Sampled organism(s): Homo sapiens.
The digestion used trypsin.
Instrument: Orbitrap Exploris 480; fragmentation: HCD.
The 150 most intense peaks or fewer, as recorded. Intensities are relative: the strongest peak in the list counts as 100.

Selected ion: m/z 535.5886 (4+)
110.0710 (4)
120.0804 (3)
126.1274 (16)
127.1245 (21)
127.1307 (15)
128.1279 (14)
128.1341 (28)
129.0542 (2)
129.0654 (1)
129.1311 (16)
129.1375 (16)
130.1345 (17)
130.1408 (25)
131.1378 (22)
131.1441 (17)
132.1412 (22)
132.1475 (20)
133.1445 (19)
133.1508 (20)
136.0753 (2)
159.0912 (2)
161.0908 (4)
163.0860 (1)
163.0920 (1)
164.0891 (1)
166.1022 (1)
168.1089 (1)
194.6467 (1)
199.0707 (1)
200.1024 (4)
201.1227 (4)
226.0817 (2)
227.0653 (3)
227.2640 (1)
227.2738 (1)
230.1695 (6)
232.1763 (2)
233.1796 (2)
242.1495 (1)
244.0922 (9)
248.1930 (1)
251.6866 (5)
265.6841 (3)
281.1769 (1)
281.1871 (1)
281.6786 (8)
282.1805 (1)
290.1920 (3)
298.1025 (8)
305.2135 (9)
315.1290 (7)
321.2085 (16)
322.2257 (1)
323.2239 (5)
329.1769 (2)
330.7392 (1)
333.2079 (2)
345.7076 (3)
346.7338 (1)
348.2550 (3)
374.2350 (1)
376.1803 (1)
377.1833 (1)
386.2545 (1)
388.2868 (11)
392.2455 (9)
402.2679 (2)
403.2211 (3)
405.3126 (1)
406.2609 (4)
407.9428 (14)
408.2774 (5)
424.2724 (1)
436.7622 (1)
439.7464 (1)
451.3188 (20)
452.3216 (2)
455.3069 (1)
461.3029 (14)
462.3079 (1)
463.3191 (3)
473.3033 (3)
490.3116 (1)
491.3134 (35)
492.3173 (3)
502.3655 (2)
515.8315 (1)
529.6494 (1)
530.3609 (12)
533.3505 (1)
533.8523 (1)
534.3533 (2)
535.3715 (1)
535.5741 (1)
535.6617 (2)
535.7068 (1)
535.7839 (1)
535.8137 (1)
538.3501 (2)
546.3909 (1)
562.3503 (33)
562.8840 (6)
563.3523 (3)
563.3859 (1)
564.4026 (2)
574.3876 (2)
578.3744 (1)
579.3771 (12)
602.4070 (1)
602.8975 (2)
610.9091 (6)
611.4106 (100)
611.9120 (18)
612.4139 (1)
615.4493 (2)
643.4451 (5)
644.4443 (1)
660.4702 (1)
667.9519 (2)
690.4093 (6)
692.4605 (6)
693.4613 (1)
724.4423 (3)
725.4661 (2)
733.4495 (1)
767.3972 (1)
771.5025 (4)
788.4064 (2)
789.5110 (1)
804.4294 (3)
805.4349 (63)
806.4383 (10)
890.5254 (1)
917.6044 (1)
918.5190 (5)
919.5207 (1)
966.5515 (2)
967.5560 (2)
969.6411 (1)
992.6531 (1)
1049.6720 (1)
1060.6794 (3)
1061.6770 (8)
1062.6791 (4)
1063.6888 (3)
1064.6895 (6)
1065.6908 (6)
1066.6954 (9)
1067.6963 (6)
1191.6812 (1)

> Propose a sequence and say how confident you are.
{"[TMTpro]-SVAQDIPK[TMTpro]LQK[TMTpro]": "99%"}

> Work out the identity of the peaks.
reporter = 126.1274, reporter = 127.1245, reporter = 127.1307, reporter = 128.1279, reporter = 128.1341, reporter = 129.1311, reporter = 129.1375, reporter = 130.1345, reporter = 130.1408, reporter = 131.1378, reporter = 131.1441, reporter = 132.1412, reporter = 132.1475, reporter = 133.1445, reporter = 133.1508, internal AQ = 200.1024, internal LQ = 242.1495, internal QD = 244.0922, y2-NH3²⁺ = 281.6786, y2-NH3²⁺ 13C = 282.1805, y2²⁺ = 290.1920, whole tag = 305.2135, internal AQD = 315.1290, y3²⁺ = 346.7338, b1 = 392.2455, y5³⁺ = 407.9428, y5³⁺ 13C = 408.2774, y1 = 451.3188, y1 13C = 452.3216, a2 = 463.3191, b2-H2O = 473.3033, b2 = 491.3134, b2 13C = 492.3173, internal PK[TMTpro]-CO = 502.3655, internal PK[TMTpro] = 530.3609, internal K[TMTpro]L = 546.3909, b3 = 562.3503, y4²⁺ = 562.8840, b3 13C = 563.3523, y4²⁺ 13C = 563.3859, y2 = 579.3771, y5-NH3²⁺ = 602.8975, y5²⁺ = 611.4106, y5²⁺ 13C = 611.9120, y5²⁺ 13C2 = 612.4139, internal IPK[TMTpro] = 643.4451, internal IPK[TMTpro] 13C = 644.4443, y6²⁺ = 667.9519, b4 = 690.4093, y3 = 692.4605, y3 13C = 693.4613, b8²⁺ = 724.4423, y7²⁺ = 725.4661, internal PK[TMTpro]LQ = 771.5025, b5-NH3 = 788.4064, b5 = 805.4349, b5 13C = 806.4383, a6 = 890.5254, b6 = 918.5190, b6 13C = 919.5207

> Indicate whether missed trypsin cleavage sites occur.
1 missed: after K8.